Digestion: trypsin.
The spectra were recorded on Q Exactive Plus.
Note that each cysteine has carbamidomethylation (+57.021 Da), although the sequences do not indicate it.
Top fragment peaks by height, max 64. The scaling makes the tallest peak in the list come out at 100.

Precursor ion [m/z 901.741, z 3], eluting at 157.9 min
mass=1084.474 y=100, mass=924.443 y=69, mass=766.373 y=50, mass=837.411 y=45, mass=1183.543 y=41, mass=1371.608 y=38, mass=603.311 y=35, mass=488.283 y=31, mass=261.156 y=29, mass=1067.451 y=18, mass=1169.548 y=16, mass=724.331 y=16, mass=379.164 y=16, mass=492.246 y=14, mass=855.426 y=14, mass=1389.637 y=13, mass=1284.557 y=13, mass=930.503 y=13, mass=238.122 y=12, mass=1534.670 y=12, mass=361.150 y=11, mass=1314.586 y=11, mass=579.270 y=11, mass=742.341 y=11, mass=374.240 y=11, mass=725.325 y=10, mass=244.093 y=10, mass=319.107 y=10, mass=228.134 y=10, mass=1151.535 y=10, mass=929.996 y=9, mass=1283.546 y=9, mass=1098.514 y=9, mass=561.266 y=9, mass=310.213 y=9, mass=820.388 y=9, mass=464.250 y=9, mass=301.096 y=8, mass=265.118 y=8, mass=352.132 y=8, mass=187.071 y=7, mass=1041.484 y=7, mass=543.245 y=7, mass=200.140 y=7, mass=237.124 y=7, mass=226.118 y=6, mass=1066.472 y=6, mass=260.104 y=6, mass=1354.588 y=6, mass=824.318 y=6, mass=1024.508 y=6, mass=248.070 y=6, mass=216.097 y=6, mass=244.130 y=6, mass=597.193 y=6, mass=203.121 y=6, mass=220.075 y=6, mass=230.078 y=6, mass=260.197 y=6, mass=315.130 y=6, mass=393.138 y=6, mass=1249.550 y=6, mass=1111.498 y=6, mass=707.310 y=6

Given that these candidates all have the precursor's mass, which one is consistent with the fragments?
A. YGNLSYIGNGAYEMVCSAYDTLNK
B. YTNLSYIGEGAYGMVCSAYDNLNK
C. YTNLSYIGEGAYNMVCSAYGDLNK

Chosen: B (YTNLSYIGEGAYGMVCSAYDNLNK).

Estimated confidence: 0.99
Marked peaks:
- 1084.474: y9
- 924.443: y8
- 766.373: y6
- 837.411: y7
- 1183.543: y10
- 1371.608: y12
- 603.311: y5
- 488.283: y4
- 261.156: y2
- 1067.451: y9-NH3
- 1169.548: b11
- 724.331: b6-H2O
- 379.164: b3
- 492.246: b4
- 855.426: b7
- 1389.637: b13
- 1534.670: y13
- 361.150: b3-H2O
- 1314.586: y11
- 742.341: b6
- 374.240: y3
- 244.093: GEG internal
- 319.107: CSA internal
- 228.134: NL internal
- 1151.535: b11-H2O
- 1098.514: b10
- 561.266: b5-H2O
- 820.388: y7-NH3
- 464.250: a4
- 301.096: CSA-H2O internal
- 265.118: b2
- 352.132: YGM internal
- 187.071: GE internal
- 1041.484: b9
- 200.140: NL-CO internal
- 237.124: a2
- 1066.472: y9-H2O
- 1354.588: y12-NH3
- 248.070: CS internal
- 216.097: TN internal
- 244.130: y2-NH3
- 220.075: CS-CO internal
- 230.078: DN internal
- 315.130: GEGA internal
- 393.138: YDN internal